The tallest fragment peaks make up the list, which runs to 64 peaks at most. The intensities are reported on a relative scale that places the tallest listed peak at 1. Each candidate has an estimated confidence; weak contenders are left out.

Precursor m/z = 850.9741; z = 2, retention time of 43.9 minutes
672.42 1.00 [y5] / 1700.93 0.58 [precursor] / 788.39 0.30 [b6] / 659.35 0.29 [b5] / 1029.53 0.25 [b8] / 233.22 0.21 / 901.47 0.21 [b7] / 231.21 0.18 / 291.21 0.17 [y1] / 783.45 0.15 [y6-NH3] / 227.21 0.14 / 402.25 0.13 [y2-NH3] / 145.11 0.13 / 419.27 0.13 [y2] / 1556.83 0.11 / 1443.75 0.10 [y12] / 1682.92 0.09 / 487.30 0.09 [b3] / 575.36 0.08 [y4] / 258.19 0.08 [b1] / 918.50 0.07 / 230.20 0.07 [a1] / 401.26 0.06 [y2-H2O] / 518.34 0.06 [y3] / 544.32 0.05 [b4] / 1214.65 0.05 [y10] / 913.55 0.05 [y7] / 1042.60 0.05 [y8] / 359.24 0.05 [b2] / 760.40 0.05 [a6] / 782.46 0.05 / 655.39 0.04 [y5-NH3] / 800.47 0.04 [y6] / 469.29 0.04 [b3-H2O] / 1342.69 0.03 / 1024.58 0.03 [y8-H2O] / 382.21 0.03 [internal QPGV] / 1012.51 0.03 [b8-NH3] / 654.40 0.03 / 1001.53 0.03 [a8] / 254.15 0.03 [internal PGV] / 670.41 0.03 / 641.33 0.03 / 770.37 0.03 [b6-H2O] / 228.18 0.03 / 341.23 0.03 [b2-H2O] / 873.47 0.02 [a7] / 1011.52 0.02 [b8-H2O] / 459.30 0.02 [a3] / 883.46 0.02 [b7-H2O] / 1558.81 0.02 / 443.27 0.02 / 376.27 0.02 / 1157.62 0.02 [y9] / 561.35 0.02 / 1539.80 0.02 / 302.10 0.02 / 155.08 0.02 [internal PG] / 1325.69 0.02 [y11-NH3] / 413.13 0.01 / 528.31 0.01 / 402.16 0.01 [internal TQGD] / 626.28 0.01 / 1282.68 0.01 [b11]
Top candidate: [iTRAQ4plex]-LTQGDELQPGVQK[iTRAQ4plex], 99%
Modified residues: an iTRAQ 4-plex tag on the N-terminus and an iTRAQ 4-plex tag on K13
Molecular formula: C68[13C]6H125N19[15N]2O24
Theoretical neutral mass: 1699.9348 Da
Explained intensity: 78%
Bonds covered: 12 of 12
Protein match: DNA-directed RNA polymerase subunit beta (rpoB, Q5F5R5)
Position in protein: 1077-1089
Species: Neisseria gonorrhoeae
Measured neutral mass: 1699.934 Da

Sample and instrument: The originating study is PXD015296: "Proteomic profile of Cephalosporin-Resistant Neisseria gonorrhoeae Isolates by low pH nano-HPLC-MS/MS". In terms of species, the sample is from Neisseria gonorrhoeae. The sample: material: cells; medium: GC agar; time: 20 h growth; extract: whole-cell lysate, tryptic peptides; itraq channels: reference strain ATCC 49226 (114) and three cephalosporin-resistant clinical isolates (115, 116, 117). Protease for the digest: trypsin. For these measurements the instrument was Q Exactive.